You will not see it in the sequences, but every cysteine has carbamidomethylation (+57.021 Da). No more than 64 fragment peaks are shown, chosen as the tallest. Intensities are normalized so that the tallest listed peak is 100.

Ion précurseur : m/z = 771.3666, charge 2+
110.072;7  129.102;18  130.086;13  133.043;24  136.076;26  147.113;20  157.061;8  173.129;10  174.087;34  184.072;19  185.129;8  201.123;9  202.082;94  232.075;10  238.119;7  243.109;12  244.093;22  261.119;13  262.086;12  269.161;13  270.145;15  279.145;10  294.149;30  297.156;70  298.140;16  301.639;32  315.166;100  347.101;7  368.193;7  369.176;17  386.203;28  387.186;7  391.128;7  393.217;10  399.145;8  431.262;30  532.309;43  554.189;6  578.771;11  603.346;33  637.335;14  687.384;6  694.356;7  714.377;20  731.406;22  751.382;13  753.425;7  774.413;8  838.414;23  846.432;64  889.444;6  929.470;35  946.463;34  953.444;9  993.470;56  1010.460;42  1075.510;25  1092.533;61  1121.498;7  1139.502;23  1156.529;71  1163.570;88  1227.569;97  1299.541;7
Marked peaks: 147.113 is y1 +K | 431.262 is y4 +GNL | 532.309 is y5 +T | 603.346 is y6 +A | 731.406 is y7 +Q | 846.432 is y8 +D | 993.470 is y9 +M(ox) | 1156.529 is y10 +Y | 578.771 is y10^2 | 1227.569 is y11 +A | 202.082 is b2 +NS | 315.166 is b3 +I | 386.203 is b4 +A | 129.102 is y1-H2O | 130.086 is y1-NH3 | 714.377 is y7-NH3 | 929.470 is y9-CH4SO | 1092.533 is y10-CH4SO | 1139.502 is y10-NH3 | 1163.570 is y11-CH4SO | 184.072 is b2-H2O | 297.156 is b3-H2O | 298.140 is b3-NH3 | 368.193 is b4-H2O | 369.176 is b4-NH3 | 174.087 is a2 | 173.129 is internal SI-CO | 185.129 is internal IA | 201.123 is internal SI | 244.093 is internal DQ | 391.128 is internal M(ox)DQ | 554.189 is internal YM(ox)DQ | 136.076 is immonium Y
Likeliest peptide: NSIAYM(ox)DQATGNLK (0.99)
PTMs: oxidation on M6; Calculated monoisotopic mass: 1540.7192 Da; Bonds covered: 10 of 13; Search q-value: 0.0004; Source protein: Collagen alpha-1(II) chain (col1a1.L, A0A1L8ESC0); Protein's organism: Xenopus laevis; Observed mass: 1540.719 Da; Stretches of unproven order: N1-S2, G11-L13

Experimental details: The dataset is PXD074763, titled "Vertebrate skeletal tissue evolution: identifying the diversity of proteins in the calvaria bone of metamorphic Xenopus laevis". Sample origin: Xenopus laevis. Recorded for this sample: material: calvaria bone (frontoparietal); time: stage NF60 (metamorphic tadpole). Proteolytic enzyme: trypsin. Instrument used: Q Exactive HF-X. Where isotope peaks gave a fragment's charge, it was converted to its singly charged m/z.